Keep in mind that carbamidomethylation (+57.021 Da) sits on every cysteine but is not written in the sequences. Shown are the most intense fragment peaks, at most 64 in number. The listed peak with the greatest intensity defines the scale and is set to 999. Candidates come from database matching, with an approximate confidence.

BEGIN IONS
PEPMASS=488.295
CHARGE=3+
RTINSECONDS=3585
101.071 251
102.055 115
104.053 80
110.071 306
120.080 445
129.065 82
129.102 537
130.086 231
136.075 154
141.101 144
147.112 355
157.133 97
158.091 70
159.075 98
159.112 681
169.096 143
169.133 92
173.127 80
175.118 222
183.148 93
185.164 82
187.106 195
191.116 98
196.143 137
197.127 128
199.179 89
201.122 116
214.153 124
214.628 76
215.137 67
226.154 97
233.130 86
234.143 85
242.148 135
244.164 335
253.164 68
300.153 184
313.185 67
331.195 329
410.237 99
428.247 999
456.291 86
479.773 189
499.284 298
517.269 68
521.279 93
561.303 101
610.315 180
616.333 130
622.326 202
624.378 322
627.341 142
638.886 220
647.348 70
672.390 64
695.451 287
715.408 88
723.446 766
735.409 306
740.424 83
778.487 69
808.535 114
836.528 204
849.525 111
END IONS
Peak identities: 147.11 is y1, 234.14 is y2, 331.20 is y3, 428.25 is y4, 214.63 is y4^2, 499.28 is y5, 627.34 is y6, 740.42 is y7, 638.89 is y12^2, 187.11 is b2, 456.29 is b4, 624.38 is b6, 723.45 is b7, 836.53 is b8, 129.10 is y1-18, 130.09 is y1-17, 313.19 is y3-18, 410.24 is y4-18, 610.32 is y6-17, 169.10 is b2-18, 159.11 is a2, 695.45 is a7, 808.54 is a8, 214.15 is int. LQ-28, 242.15 is int. LQ, 101.07 is imm Q
Proposed sequence: SVLRPAVLQAPPSK - 99%
Modifications: none
Formula: C66H115N19O18
Share of listed intensity explained: 58%
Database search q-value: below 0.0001
Source protein: Ran-binding protein 3 (RANBP3, A0A671YWR8)
Taxon: Sparus aurata
Residues the ladder does not order: S1-V2, L3-R4, P5-A6

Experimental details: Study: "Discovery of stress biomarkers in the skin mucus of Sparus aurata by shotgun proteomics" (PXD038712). Sample source (organism): Sparus aurata. Conditions of this sample: material: skin mucus; treatment: repeated net-handling. For digestion, trypsin was used. Acquisition instrument: Q Exactive.